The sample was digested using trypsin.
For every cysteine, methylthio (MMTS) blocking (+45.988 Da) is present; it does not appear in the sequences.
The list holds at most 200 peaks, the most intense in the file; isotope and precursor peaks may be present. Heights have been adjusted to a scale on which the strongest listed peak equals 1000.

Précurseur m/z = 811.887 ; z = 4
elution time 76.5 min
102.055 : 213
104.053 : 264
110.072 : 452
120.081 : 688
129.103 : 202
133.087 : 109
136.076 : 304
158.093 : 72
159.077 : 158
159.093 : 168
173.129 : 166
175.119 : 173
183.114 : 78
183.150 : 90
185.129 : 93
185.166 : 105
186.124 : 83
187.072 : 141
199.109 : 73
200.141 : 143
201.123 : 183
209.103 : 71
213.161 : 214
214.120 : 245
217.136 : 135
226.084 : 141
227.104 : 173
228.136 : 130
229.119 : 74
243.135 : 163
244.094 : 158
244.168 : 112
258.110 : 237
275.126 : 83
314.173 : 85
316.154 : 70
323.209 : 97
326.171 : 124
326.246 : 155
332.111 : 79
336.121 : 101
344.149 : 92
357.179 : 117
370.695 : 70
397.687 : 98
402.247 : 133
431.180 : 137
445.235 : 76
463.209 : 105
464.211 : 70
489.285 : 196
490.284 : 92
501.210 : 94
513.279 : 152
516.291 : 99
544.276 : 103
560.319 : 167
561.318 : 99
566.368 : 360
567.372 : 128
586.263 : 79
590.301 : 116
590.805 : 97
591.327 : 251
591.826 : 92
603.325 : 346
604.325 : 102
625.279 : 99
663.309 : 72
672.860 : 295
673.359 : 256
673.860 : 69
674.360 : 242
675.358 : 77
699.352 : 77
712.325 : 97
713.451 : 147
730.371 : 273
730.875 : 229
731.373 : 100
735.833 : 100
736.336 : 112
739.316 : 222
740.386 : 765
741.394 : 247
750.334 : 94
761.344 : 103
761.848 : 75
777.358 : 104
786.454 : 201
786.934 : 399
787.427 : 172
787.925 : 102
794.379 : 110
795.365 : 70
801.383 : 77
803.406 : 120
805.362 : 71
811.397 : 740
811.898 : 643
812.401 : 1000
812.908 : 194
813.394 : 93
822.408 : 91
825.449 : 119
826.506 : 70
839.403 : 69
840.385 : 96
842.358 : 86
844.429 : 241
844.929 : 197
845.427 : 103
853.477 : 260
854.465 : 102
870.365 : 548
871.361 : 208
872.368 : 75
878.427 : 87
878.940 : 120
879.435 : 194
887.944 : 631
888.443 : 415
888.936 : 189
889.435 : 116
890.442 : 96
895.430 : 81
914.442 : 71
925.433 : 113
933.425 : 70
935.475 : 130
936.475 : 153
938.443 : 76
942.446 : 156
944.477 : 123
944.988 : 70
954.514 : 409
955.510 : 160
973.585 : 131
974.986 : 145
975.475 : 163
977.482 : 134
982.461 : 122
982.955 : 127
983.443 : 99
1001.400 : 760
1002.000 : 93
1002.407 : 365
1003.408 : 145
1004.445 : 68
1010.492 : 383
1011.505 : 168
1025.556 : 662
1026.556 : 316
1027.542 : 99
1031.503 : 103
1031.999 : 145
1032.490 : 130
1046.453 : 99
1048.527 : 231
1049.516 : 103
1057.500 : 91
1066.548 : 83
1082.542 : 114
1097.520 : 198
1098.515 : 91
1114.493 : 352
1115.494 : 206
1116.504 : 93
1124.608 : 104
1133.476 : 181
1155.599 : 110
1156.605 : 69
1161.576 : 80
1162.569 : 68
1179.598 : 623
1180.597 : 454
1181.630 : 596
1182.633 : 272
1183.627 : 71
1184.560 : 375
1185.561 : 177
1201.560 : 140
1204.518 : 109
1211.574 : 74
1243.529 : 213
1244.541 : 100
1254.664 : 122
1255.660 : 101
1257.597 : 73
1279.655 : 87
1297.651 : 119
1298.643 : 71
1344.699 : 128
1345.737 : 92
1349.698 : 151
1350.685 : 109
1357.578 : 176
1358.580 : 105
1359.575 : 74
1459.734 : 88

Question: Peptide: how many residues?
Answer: 29 residues.

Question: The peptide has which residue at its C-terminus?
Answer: Arginine, symbol R.

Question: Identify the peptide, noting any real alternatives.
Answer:
1. DAAMVHNMMIENLSDLDYGVATIHSNNLR (firm, 99%)

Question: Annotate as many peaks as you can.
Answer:
175.119 y1
402.247 y3
516.291 y4
603.325 y5
740.386 y6
370.695 y6++
853.477 y7
954.514 y8
1025.556 y9
513.279 y9++
1124.608 y10
1181.630 y11
591.327 y11++
1344.699 y12
672.860 y12++
1459.734 y13
730.371 y13++
844.429 y15++
887.944 y16++
944.477 y17++
187.072 b2
258.110 b3
625.279 b6
739.316 b7
870.365 b8
1001.400 b9
501.210 b9++
1114.493 b10
1243.529 b11
1357.578 b12
735.833 b13++
158.093 y1-NH3
878.940 y16-H2O++
879.435 y16-NH3++
935.475 y17-H2O++
1057.500 y19-NH3++
1179.598 y21-NH3++
159.077 a2
173.129 LS-CO internal
183.114 LS-H2O internal
200.141 NL-CO internal
201.123 LS internal
226.084 EN-H2O internal
228.136 NL internal
229.119 DL internal
243.135 IE internal
244.094 EN internal
316.154 LSD internal
336.121 DYG internal
344.149 DLD internal
357.179 IEN internal
431.180 SDLD internal
102.055 E immonium
104.053 M immonium
110.072 H immonium
136.076 Y immonium
591.826 y11++ M+1
604.325 y5 M+1
673.359 y12++ M+1
673.860 y12++ M+2
730.875 y13++ M+1
731.373 y13++ M+2
736.336 b13++ M+1
741.394 y6 M+1
844.929 y15++ M+1
845.427 y15++ M+2
871.361 b8 M+1
872.368 b8 M+2
888.443 y16++ M+1
944.988 y17++ M+1
955.510 y8 M+1
1002.407 b9 M+1
1003.408 b9 M+2
1026.556 y9 M+1
1115.494 b10 M+1
1116.504 b10 M+2
1182.633 y11 M+1
1183.627 y11 M+2
1244.541 b11 M+1
1358.580 b12 M+1
1359.575 b12 M+2
Probable co-eluting peptide: HATEFLNELEIPSDHDYISIVDFHLYK (4+), giving b2 209.103, y4 560.319, b5 586.263, b6 699.352, b7 813.394, b10 1184.560, b11 1297.651